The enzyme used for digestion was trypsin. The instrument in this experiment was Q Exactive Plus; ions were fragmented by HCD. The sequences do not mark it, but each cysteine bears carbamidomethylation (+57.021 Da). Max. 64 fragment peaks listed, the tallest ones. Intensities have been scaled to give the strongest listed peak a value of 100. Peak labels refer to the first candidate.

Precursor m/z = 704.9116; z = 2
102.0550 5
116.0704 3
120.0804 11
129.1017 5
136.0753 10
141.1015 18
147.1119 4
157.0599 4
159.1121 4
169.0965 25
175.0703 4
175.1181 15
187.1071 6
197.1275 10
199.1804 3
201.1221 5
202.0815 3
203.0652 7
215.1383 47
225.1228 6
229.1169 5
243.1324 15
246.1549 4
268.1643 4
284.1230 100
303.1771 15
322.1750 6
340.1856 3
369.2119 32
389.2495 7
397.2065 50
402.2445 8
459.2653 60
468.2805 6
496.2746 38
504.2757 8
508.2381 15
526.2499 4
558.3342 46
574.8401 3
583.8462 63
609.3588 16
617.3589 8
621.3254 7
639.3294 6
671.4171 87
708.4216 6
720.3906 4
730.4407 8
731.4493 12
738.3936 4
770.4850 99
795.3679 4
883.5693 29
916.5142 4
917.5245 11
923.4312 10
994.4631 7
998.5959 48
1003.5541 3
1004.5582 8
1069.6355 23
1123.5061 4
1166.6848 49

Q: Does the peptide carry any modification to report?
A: No, none to report.

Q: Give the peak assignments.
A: y1 = 175.1181; y2 = 246.1549; y3 = 303.1771; y4 = 402.2445; y5 = 459.2653; y6 = 558.3342; y7 = 671.4171; y8 = 770.4850; y9 = 883.5693; y10 = 998.5959; y11 = 1069.6355; y12 = 1166.6848; y12++ = 583.8462; b2 = 243.1324; b3 = 340.1856; b5 = 526.2499; b6 = 639.3294; b7 = 738.3936; y12-H2O++ = 574.8401; b2-H2O = 225.1228; b3-H2O = 322.1750; b5-H2O = 508.2381; b6-H2O = 621.3254; b7-H2O = 720.3906; a1 = 102.0550; a2 = 215.1383; int. PA-CO = 141.1015; int. PA = 169.0965; int. DI-CO = 201.1221; int. DI = 229.1169; int. PAD = 284.1230; int. LPAD = 397.2065; int. PADIV = 496.2746; int. PADIVI = 609.3588

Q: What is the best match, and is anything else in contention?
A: ELPADIVIVGVGAR
Reliability: almost certain, 99%

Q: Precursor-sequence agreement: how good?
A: Since the calculated m/z is 704.9116, the error works out to +0.1 ppm.

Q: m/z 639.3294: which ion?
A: The peak at m/z 639.3294 is the ion b6, which here means the first 6 residues (ELPADI), charge 1+.

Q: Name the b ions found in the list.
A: b2, b3, b5, b6 and b7.

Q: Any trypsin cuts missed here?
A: No site was missed.